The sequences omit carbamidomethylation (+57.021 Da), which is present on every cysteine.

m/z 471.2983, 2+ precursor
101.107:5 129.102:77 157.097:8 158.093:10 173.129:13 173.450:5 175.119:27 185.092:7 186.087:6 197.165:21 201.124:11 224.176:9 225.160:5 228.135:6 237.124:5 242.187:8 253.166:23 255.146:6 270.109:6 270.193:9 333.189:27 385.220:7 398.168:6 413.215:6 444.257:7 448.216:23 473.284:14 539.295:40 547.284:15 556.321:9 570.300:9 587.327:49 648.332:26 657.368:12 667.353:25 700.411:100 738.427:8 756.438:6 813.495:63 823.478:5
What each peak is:
ion	m/z
y1	175.119
y4	473.284
y5	587.327
y6	700.411
y7	813.495
b2	242.187
y1-17	158.093
y2-18	270.193
y3-17	385.220
y5-17	570.300
b2-18	224.176
b2-17	225.160
a1	101.107
int. NA	186.087
int. IN	228.135
int. INAN	413.215
Best candidate: KLINANIR, 99%
Modifications: none; Intensity explained: 46%; Order not shown by the fragments: A5-I7

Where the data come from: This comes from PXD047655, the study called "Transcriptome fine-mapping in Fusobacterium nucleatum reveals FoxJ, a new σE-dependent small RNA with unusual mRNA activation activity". The specimen is from Fusobacterium nucleatum subsp. nucleatum ATCC 23726. Conditions of this sample: strain: ATCC 23726; material: cells; genome: NZ_CP028109.1. For digestion, trypsin was used. Instrument and fragmentation method: Orbitrap Fusion, HCD.